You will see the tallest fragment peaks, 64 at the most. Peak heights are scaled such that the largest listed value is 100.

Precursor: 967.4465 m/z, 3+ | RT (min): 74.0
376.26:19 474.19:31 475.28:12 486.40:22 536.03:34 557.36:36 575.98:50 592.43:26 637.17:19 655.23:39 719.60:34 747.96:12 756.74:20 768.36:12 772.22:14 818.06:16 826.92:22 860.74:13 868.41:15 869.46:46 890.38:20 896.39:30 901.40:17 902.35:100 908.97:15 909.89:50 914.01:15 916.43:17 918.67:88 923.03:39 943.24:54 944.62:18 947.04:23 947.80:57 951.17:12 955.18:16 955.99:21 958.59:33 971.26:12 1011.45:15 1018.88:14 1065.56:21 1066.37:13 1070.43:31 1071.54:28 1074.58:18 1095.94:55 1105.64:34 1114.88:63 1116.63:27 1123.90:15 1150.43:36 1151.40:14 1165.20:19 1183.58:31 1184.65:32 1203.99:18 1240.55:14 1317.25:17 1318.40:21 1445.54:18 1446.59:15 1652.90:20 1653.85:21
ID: [TMT6plex]-EIGGGEAGAVIGGS[Phospho]AGASPPSTLT[Phospho]PDSR
Posterior probability: 45%
Other candidates: [TMT6plex]-EIGGGEAGAVIGGSAGAS[Phospho]PPSTLT[Phospho]PDSR - 40%
Localization is not certain.
Peak labels, assuming the first:
474.19	y4
475.28	y4 13C
486.40	b9++
575.98	y10++
592.43	b11++
637.17	y5-H2O
655.23	y5
719.60	b15-H3PO4++
747.96	b16-H3PO4++
768.36	y6 or b15++
772.22	b6
826.92	b18-H3PO4++
869.46	y7
1070.43	b10
1074.58	b23-H3PO4++
1123.90	b23++
1150.43	y10
1151.40	y10 13C
1165.20	b24-H3PO4++
1183.58	b11
1240.55	b12

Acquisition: organism=Homo sapiens. Sample conditions: strain: HEK293T; material: cells; extract: phosphopeptide enrichment (Fe-NTA); fraction: 3. Enzyme: trypsin. MS instrument: Orbitrap Fusion Lumos | fragmentation: CID. The fragment scans are low resolution (about ±0.5 m/z).